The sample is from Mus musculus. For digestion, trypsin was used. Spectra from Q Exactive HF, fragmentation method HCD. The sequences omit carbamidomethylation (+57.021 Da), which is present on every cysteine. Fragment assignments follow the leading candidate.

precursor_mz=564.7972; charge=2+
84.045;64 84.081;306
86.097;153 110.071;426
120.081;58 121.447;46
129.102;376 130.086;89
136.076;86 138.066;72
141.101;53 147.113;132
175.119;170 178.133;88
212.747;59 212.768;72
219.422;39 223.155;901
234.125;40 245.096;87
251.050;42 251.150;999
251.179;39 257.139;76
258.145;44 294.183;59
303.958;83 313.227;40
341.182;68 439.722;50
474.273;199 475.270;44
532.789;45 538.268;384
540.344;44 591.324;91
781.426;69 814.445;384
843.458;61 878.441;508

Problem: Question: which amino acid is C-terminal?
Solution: K, lysine.

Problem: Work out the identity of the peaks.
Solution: y(1) at 147.113 | y(2) at 294.183 | y(4) at 538.268 | y(7) at 878.441 | y(7)++ at 439.722 | b(2) at 251.150 | b(5) at 591.324 | y(1)-H2O at 129.102 | y(1)-NH3 at 130.086 | y(4)-CH4SO at 474.273 | y(7)-CH4SO at 814.445 | a(2) at 223.155 | PM(ox) internal at 245.096 | PKD internal at 341.182 | Imm-K-NH3 at 84.081 | Imm-L/I at 86.097 | Imm-H at 110.071 | Imm-F at 120.081

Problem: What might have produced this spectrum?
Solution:
#1 HLPKDPM(ox)FK	secure, 99%

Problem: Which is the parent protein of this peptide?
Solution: Citrate synthase, mitochondrial (Cs, Q9CZU6), residues 367 to 375 (not unique: other genes encoding it, 1).

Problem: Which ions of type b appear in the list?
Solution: b2 and b5.